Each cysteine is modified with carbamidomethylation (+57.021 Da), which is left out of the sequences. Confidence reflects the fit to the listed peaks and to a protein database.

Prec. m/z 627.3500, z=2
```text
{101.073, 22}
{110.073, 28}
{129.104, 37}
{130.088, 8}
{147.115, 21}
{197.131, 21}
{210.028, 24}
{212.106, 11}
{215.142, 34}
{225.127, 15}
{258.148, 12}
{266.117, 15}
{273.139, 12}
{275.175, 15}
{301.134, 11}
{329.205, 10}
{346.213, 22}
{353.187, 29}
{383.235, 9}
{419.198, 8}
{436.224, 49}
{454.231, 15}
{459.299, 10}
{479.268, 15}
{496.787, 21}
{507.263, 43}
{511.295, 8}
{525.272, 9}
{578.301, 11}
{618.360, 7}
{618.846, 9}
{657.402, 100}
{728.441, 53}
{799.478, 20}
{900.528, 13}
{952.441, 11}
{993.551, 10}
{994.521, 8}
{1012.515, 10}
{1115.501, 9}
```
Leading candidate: KLEDEIHELK
ID confidence: 0.60
Other contenders: none close
Observed mass: 1252.685 Da
Fragment assignments: 110.07 [immonium H], 130.09 [y1-NH3], 147.12 [y1]

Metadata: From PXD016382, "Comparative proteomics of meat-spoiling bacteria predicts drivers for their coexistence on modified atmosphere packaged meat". Protein cleavage by trypsin. The mass spectrometer used was Q Exactive HF-X, with HCD as the fragmentation method.